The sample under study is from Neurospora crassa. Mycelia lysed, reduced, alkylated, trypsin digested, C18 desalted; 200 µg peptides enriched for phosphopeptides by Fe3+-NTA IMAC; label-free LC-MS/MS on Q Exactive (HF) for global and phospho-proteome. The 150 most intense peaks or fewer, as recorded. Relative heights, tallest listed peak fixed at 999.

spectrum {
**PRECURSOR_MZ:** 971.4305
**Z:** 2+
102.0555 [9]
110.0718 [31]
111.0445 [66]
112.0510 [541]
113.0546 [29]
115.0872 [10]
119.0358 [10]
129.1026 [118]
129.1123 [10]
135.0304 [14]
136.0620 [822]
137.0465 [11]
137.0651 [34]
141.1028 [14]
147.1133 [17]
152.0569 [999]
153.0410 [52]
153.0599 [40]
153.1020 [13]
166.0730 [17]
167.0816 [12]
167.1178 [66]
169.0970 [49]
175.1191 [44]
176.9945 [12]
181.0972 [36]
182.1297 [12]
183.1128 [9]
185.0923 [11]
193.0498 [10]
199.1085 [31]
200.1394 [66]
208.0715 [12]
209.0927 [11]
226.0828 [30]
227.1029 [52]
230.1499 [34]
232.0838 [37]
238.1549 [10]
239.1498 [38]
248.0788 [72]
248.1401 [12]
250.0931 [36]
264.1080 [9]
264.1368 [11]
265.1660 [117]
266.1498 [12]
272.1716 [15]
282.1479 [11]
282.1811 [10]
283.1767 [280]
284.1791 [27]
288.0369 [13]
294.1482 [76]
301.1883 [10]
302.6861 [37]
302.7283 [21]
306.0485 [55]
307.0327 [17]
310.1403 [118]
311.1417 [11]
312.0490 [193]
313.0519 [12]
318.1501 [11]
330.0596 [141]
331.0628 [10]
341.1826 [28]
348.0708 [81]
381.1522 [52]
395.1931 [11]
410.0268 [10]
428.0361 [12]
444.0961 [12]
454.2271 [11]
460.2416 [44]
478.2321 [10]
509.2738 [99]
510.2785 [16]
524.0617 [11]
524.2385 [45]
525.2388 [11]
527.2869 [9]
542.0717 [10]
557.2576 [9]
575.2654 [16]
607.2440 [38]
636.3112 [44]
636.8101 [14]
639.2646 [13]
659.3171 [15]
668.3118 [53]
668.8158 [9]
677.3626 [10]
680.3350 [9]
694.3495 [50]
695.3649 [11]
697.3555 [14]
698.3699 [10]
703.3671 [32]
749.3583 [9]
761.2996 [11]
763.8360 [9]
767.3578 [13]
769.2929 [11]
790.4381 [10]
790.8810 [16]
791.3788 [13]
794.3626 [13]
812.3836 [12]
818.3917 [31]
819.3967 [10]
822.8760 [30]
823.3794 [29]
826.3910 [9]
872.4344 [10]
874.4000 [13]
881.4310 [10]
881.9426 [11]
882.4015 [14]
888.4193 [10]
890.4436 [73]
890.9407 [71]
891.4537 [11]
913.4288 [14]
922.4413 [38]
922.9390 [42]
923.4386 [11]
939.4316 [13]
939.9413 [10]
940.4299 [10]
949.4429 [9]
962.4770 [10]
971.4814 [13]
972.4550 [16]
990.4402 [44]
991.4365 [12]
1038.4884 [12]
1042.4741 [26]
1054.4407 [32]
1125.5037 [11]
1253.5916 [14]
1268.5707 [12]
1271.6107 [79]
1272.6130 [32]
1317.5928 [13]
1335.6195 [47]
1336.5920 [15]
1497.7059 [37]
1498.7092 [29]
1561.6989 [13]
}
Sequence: KAT(+79.97)PEPAIGDDKDTEM(+15.99)K (prob. 99%)
PTMs: phosphorylation on T3 and oxidation on M16
Calculated mass: 1940.8438 Da
Precursor error: +1.3 ppm
Share of listed intensity explained: 27%
Backbone bonds with an ion: 10 of 16
Ion assignments: 102.0555 is Imm-E, 129.1026 is y1-18, 147.1133 is y1, 182.1297 is b2-18, 183.1128 is b2-17, 200.1394 is b2, 230.1499 is y2-64, 283.1767 is b3-98, 284.1791 is b3-98 iso1, 294.1482 is y2, 381.1522 is b3, 460.2416 is y4-64, 509.2738 is b5-98, 510.2785 is b5-98 iso1, 524.2385 is y4, 525.2388 is y4 iso1, 575.2654 is y10-18(2+), 607.2440 is b5, 636.3112 is y12-64(2+), 636.8101 is y12-64(2+) iso1, 639.2646 is y5, 659.3171 is y12-18(2+), 668.3118 is y12(2+), 668.8158 is y12(2+) iso1, 677.3626 is b7-98, 703.3671 is y6-64, 749.3583 is y6-18, 767.3578 is y6, 790.4381 is b8-98, 818.3917 is y7-64, 819.3967 is y7-64 iso1, 822.8760 is y15-98(2+), 823.3794 is y15-98(2+) iso1, 882.4015 is y7, 888.4193 is b8, 922.4413 is prec-98(2+), 922.9390 is prec-98(2+) iso1, 923.4386 is prec-98(2+) iso2, 939.4316 is prec-64(2+), 939.9413 is prec-64(2+) iso1, 940.4299 is prec-64(2+) iso2, 962.4770 is b10-98, 990.4402 is y9-64, 991.4365 is y9-64 iso1, 1042.4741 is b10-18, 1054.4407 is y9, 1271.6107 is y12-64, 1272.6130 is y12-64 iso1, 1317.5928 is y12-18, 1335.6195 is y12, 1497.7059 is y14-64, 1498.7092 is y14-64 iso1, 1561.6989 is y14